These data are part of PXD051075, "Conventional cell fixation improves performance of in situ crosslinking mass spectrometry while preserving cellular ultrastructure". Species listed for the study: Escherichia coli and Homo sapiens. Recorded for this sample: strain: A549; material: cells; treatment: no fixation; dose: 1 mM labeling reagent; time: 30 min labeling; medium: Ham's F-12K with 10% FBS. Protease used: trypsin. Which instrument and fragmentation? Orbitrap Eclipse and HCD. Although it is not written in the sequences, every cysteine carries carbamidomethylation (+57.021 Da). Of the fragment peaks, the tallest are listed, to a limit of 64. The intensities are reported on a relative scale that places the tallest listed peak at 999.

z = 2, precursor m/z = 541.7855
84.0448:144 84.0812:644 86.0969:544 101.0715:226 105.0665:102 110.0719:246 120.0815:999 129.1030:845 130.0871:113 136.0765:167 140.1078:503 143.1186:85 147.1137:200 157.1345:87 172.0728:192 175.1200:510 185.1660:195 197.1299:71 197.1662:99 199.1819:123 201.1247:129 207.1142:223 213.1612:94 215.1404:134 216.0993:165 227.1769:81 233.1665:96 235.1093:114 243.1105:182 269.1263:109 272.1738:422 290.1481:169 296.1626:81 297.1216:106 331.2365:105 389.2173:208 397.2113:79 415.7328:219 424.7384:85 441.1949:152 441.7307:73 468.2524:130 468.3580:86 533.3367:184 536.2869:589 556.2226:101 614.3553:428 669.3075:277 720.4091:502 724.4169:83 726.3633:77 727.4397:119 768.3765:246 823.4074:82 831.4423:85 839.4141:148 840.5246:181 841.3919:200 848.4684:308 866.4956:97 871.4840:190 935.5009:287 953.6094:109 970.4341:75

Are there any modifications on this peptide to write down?
Yes. To be listed: propionylation on K4.

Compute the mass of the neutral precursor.
1081.556 Da = 2 × (m/z − 1.00728).

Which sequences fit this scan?
FSQK[Propionyl]FVDR (probable)

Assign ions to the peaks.
84.0448 [immonium Q-NH3] | 101.0715 [immonium Q] | 120.0815 [immonium F] | 175.1200 [y1] | 207.1142 [a2] | 235.1093 [b2] | 290.1481 [y2] | 389.2173 [y3] | 415.7328 [y6-H2O^2+] | 424.7384 [y6^2+] | 468.2524 [y7^2+] | 536.2869 [y4] | 720.4091 [y5] | 831.4423 [y6-NH3] | 848.4684 [y6] | 935.5009 [y7]

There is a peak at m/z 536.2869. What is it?
The ion at m/z 536.2869 is y4, corresponding to the last 4 residues (FVDR), charge 1+.

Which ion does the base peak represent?
You are looking at immonium F at m/z 120.0815, which corresponds to the immonium ion of phenylalanine.

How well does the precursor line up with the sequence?
Calculated m/z: 541.7851; error: +0.7 ppm.